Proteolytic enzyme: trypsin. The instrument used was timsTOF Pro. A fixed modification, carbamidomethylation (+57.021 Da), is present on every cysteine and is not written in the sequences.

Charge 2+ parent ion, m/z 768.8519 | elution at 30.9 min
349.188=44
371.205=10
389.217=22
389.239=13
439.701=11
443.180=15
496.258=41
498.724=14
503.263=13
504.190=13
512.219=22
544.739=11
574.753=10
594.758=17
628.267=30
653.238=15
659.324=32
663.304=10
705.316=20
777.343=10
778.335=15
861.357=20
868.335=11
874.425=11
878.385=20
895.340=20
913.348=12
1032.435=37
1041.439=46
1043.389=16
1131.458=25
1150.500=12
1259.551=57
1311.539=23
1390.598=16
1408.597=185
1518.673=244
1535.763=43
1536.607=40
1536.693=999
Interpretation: KPYNCNTYFAMK (almost certain)
Theoretical neutral mass: 1535.6901 Da | Explained intensity: 74% | Backbone bonds with an ion: 11 of 11 | Neutral mass: 1535.689 Da | Order not shown by the fragments: none
Annotation:
349.188 y3
496.258 y4
659.324 y5
874.425 y7
574.753 y9^2+
1311.539 y10
1408.597 y11
389.217 b3
503.263 b4
663.304 b5
777.343 b6
878.385 b7
439.701 b7^2+
1041.439 b8
594.758 b9^2+
1259.551 b10
1390.598 b11
1131.458 y9-NH3
371.205 b3-H2O
861.357 b7-NH3
512.219 b8-H2O^2+
1536.693 precursor